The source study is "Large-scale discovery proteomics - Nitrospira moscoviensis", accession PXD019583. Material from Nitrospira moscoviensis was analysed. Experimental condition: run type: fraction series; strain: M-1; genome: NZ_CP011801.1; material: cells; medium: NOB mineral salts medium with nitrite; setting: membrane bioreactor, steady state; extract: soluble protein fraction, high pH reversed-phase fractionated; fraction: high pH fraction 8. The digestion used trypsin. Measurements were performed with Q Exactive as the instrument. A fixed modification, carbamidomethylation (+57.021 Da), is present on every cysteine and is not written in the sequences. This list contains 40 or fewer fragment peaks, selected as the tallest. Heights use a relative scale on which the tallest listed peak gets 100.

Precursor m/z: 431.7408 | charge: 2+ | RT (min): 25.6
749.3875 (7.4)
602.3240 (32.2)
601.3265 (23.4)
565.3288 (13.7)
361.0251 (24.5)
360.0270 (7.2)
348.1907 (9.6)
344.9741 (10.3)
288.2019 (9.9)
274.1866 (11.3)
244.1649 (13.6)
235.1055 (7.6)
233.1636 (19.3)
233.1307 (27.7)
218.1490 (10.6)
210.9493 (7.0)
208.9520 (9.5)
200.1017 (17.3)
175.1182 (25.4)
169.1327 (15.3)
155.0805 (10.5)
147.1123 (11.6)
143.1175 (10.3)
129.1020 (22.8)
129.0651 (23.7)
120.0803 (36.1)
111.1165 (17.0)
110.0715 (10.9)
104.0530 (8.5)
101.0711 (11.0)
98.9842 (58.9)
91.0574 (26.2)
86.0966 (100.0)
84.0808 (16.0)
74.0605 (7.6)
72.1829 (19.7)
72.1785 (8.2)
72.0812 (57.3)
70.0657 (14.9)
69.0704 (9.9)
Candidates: {"IFAQEVR": "95%"}
Molecular formula: C39H63N11O11 | Mass error: -4.4 ppm | Explained intensity: 38% | Backbone bonds with an ion: 4 of 6 | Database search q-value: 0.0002 | From protein: Putative Extracellular ligand-binding receptor (NITMOv2_3703, A0A0K2GGK7) | Position in protein: 431-437
Annotated peaks: imm(V) at 72.0812; imm(L/I) at 86.0966; imm(Q) at 101.0711; imm(F) at 120.0803; y1 at 175.1182; a2 at 233.1636; y2 at 274.1866; y5 at 602.3240; y6 at 749.3875